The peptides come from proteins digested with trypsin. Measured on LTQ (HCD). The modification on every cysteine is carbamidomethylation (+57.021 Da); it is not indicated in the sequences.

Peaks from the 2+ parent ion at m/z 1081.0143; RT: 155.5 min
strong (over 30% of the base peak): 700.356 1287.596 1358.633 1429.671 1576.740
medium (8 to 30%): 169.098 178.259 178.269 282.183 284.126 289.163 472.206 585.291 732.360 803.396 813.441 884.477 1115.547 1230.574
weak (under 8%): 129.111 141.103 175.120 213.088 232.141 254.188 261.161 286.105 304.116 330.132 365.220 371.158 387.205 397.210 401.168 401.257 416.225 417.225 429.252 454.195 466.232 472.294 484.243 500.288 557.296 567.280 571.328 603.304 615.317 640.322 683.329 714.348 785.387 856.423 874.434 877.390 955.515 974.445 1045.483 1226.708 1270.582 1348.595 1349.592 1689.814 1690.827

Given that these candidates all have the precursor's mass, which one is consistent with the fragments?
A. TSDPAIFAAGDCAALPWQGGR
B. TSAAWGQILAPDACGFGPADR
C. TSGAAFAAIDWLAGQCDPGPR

A
How many b and y ions match? 24 for A, 1 for B and 1 for C.

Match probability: 99%
Ions assigned: 175.120 y1+, 232.141 y2+, 289.163 y3+, 417.225 y4+, 603.304 y5+, 700.356 y6+, 813.441 y7+, 884.477 y8+, 955.515 y9+, 1115.547 y10+, 1230.574 y11+, 1287.596 y12+, 1358.633 y13+, 1429.671 y14+, 1576.740 y15+, 1689.814 y16+, 304.116 b3+, 401.168 b4+, 472.206 b5+, 585.291 b6+, 732.360 b7+, 803.396 b8+, 874.434 b9+, 1348.595 b14+, 683.329 y6-NH3+, 286.105 b3-H2O+, 454.195 b5-H2O+, 567.280 b6-H2O+, 714.348 b7-H2O+, 785.387 b8-H2O+, 856.423 b9-H2O+, 557.296 a6+, 141.103 PA-CO internal, 169.098 PA internal, 213.088 DP internal, 261.161 IF internal, 282.183 PAI internal, 284.126 DPA internal, 371.158 SDPA internal, 397.210 DPAI internal, 429.252 PAIF internal, 500.288 PAIFA internal, 571.328 PAIFAA internal, 1349.592 b14+ isotope, 1690.827 y16+ isotope